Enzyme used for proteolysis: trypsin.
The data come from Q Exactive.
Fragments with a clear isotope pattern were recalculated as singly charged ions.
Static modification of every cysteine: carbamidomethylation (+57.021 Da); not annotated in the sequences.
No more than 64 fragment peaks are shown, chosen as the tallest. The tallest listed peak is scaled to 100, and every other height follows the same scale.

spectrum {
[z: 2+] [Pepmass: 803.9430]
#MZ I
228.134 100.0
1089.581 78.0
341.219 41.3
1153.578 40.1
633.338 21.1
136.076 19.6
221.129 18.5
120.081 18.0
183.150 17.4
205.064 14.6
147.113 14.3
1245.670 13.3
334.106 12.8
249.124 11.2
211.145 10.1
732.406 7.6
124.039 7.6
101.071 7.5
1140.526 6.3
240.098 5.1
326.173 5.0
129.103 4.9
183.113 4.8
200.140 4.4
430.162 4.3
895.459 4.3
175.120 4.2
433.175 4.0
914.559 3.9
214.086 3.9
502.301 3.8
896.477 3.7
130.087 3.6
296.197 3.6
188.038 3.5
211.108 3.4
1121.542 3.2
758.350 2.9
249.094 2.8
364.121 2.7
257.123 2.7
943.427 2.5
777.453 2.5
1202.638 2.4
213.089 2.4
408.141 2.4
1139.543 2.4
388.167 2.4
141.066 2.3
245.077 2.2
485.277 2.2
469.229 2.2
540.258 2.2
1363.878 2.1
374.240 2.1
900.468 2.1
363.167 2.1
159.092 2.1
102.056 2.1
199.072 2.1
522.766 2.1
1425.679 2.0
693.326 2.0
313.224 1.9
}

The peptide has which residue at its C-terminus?
It is arginine (R).

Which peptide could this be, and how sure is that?
LNILPLQQFAFM[+15.9949]R
P(correct): 99%
Lower-ranked matches: none

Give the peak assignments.
Imm-Q (101.071), Imm-F (120.081), y1+ (175.120), a2+ (200.140), b2-NH3+ (211.108), b2+ (228.134), a3+ (313.224), b3+ (341.219), y3+ (469.229), y4+ (540.258), y7+ (943.427), y9-CH4SO+ (1089.581), y9+ (1153.578)

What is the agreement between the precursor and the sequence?
The theoretical m/z is 803.9423, which gives an error of +0.8 ppm.

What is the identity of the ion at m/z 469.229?
m/z 469.229 is assigned as y3+, that is, the last 3 residues (FMR), charge 1+.

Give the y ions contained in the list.
y1, y3, y4, y7 and y9.